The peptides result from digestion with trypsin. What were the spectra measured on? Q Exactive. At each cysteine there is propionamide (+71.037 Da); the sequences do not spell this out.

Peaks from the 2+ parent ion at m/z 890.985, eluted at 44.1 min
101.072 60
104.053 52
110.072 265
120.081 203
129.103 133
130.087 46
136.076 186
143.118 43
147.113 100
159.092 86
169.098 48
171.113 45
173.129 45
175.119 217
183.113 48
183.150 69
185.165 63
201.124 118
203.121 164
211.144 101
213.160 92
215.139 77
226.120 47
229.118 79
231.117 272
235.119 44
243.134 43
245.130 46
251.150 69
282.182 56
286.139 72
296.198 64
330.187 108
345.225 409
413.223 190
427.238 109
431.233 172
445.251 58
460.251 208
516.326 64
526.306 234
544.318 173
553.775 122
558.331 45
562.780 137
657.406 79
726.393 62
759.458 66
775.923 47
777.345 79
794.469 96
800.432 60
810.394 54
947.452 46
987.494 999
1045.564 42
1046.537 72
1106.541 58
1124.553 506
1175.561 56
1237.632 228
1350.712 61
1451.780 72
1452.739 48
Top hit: MVVTLIHPIAMDDGLR (fairly high)
PTMs: none | Chemical formula: C78H133N21O22S2 | Calculated mass: 1779.9375 Da | Bonds covered: 9 of 15 | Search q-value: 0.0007 | Cleavage: one end was not made by the enzyme
Assignments: [(987.49, "y9"), (1124.55, "y10"), (345.23, "y3"), (231.12, "b2"), (110.07, "Imm-H"), (526.31, "b5-H2O"), (1237.63, "y11"), (175.12, "y1"), (460.25, "y4"), (413.22, "b4-H2O"), (544.32, "b5"), (431.23, "b4"), (203.12, "a2"), (562.78, "y10++"), (553.78, "y10-H2O++"), (201.12, "int VT"), (330.19, "b3"), (211.14, "int PI"), (794.47, "b7"), (657.41, "b6"), (215.14, "int TL"), (1451.78, "y13"), (286.14, "int DGL"), (183.15, "int PI-CO"), (251.15, "int IH"), (516.33, "a5"), (726.39, "y13++"), (1350.71, "y12"), (1106.54, "y10-H2O"), (282.18, "int PIA"), (104.05, "Imm-M"), (183.11, "int VT-H2O"), (775.92, "y14++"), (171.11, "int GL"), (173.13, "int VT-CO"), (235.12, "int HP"), (143.12, "int GL-CO")]